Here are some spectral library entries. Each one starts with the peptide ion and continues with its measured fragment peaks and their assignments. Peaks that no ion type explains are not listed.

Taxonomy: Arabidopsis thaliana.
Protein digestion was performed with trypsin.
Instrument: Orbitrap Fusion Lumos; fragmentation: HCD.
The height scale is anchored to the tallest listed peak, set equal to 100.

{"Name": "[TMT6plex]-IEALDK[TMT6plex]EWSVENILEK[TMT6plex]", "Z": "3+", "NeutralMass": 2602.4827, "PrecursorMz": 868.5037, "ions": [[230.1704, 100, "tag ion"], [315.2598, 20, "a1"], [343.2548, 24, "b1"], [376.2763, 60, "y1"], [472.2976, 27, "b2"], [505.3192, 40, "y2"], [543.3357, 19, "b3"], [564.8558, 16, "b6^2"], [618.4033, 68, "y3"], [629.3777, 41, "b7^2"], [722.4164, 31, "b8^2"], [731.4880, 18, "y4"], [756.9258, 14, "b9-H2O^2"], [765.9331, 47, "b9^2"], [771.4456, 67, "b5"], [815.4673, 20, "b10^2"], [845.5307, 30, "y5"], [862.4993, 25, "parent-H2O^3"], [862.8306, 57, "parent-NH3^3"], [879.9893, 41, "b11^2"], [917.0305, 69, "y11^2"], [937.0095, 81, "b12^2"], [974.5672, 38, "y6"], [993.5516, 31, "b13^2"], [1050.0924, 16, "b14^2"], [1066.6036, 17, "y14^2"], [1073.6373, 19, "y7"], [1114.6128, 12, "b15^2"], [1131.1278, 25, "y15^2"], [1160.6708, 24, "y8"], [1346.7505, 20, "y9"]]}
How sure: 0.99

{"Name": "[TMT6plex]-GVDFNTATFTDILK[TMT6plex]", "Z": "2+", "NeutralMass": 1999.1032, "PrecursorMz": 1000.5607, "ions": [[230.1704, 66, "tag ion"], [287.1920, 21, "b1"], [358.2658, 18, "a2"], [376.2765, 69, "y1"], [386.2607, 20, "b2"], [489.3606, 40, "y2"], [501.2879, 100, "b3"], [602.4449, 57, "y3"], [648.3560, 19, "b4"], [717.4717, 15, "y4"], [734.4037, 11, "a5"], [762.3992, 36, "b5"], [818.5195, 18, "y5"], [835.4518, 11, "a6"], [863.4472, 25, "b6"], [906.4874, 6, "a7"], [916.4727, 8, "b7-H2O"], [934.4845, 28, "b7"], [965.5877, 18, "y6"], [991.5510, 20, "parent-H2O^2"], [1017.5217, 10, "b8-H2O"], [1035.5316, 24, "b8"], [1066.6351, 26, "y7"], [1137.6727, 18, "y8"], [1182.5997, 11, "b9"], [1238.7196, 13, "y9"], [1283.6443, 7, "b10"], [1352.7606, 9, "y10"], [1380.6633, 9, "b11-H2O"], [1398.6737, 55, "b11"], [1499.8291, 17, "y11"], [1511.7573, 19, "b12"], [1624.8424, 9, "b13"]]}
How sure: 0.99

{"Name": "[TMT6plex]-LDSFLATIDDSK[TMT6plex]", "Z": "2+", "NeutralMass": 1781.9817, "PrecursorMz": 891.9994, "ions": [[120.0807, 12, "imm. F"], [230.1703, 100, "tag ion"], [315.2591, 15, "a1"], [343.2550, 25, "b1"], [376.2761, 40, "y1"], [458.2819, 68, "b2"], [463.3085, 100, "y2"], [517.3199, 7, "a3"], [545.3146, 35, "b3"], [578.3357, 42, "y3"], [664.3881, 26, "a4"], [692.3823, 50, "b4"], [693.3647, 24, "y4"], [777.4728, 12, "a5"], [805.4672, 54, "b5"], [806.4540, 20, "y5"], [876.5039, 44, "b6"], [882.9922, 30, "parent-H2O^2"], [907.4960, 32, "y6"], [959.5422, 12, "b7-H2O"], [977.5493, 25, "b7"], [978.5341, 50, "y7"], [1072.6283, 11, "b8-H2O"], [1091.6167, 24, "y8"], [1205.6632, 21, "b9"], [1238.6837, 6, "y9"], [1239.6808, 7, "y9 M+1"], [1320.6874, 30, "b10"], [1325.7170, 31, "y10"], [1407.7213, 7, "b11"], [1440.7404, 21, "y11"]]}
How sure: 0.99

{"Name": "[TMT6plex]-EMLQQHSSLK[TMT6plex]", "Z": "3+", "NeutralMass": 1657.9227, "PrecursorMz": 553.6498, "ions": [[110.0715, 77, "imm. H"], [225.0983, 9, "int. HS"], [230.1705, 26, "tag ion"], [359.2135, 17, "b1"], [376.2766, 38, "y1"], [391.7404, 8, "y5-H2O^2"], [400.7455, 12, "y5^2"], [489.3609, 20, "y2"], [490.2537, 53, "b2"], [498.7620, 8, "b6^2"], [533.7690, 5, "b7-NH3^2"], [547.6462, 15, "parent-H2O^3"], [575.3426, 12, "a3"], [576.3929, 55, "y3"], [576.7897, 5, "b8-H2O^2"], [603.3385, 56, "b3"], [645.4133, 8, "y4-H2O"], [663.4248, 100, "y4"], [703.4016, 10, "a4"], [731.3966, 73, "b4"], [782.4719, 6, "y5-H2O"], [800.4832, 24, "y5"], [831.4598, 16, "a5"], [859.4554, 59, "b5"]]}
How sure: 0.99